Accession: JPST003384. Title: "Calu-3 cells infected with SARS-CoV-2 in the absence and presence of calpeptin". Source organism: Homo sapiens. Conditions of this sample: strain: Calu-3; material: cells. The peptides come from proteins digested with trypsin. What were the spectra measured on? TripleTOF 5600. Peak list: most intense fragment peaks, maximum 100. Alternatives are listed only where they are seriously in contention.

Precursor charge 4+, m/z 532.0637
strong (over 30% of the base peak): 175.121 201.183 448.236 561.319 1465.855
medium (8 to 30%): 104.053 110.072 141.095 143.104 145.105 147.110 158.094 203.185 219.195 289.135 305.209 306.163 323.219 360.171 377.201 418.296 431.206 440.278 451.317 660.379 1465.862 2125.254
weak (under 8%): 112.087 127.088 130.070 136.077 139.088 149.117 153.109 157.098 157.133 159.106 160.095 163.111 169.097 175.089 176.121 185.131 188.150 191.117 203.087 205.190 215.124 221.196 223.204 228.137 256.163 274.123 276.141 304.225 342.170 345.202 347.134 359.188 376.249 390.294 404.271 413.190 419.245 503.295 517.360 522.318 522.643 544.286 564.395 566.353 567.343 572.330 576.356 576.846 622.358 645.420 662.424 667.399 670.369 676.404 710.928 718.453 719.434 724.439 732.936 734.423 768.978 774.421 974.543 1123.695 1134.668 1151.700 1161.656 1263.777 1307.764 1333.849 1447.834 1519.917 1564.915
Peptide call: (+304.21)-K(+304.21)REELSNVLAAMR (0.99)
Modified residues: an iTRAQ 8-plex tag on the N-terminus and an iTRAQ 8-plex tag on K1
Chemical formula: C77[13C]14H161N27[15N]2O26S
Precursor error: -2.0 ppm
Matched intensity: 48%
Bond coverage: 8 of 12
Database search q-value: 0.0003
Protein: Large ribosomal subunit protein eL36 (RPL36, Q9Y3U8)
Position in protein: 86-98
Interpreted peaks: 104.053 immonium M, 112.087 immonium R-NH3, 158.094 y1-NH3+, 175.121 y1+, 274.123 internal AAM, 289.135 y2-NH3+, 306.163 y2+, 359.188 y3-H2O+, 360.171 y3-NH3+, 377.201 y3+, 431.206 y4-NH3+, 448.236 y4+, 522.318 b8+++, 544.286 y5-NH3+, 561.319 y5+, 567.343 b4-H2O++, 576.356 b4++, 660.379 y6+, 667.399 b6-H2O++, 676.404 b6++, 724.439 b7-H2O++, 774.421 y7+, 974.543 y9+, 1134.668 b4-NH3+, 1151.700 b4+, 1447.834 b7-H2O+, 1465.855 b7+, 1564.915 b8+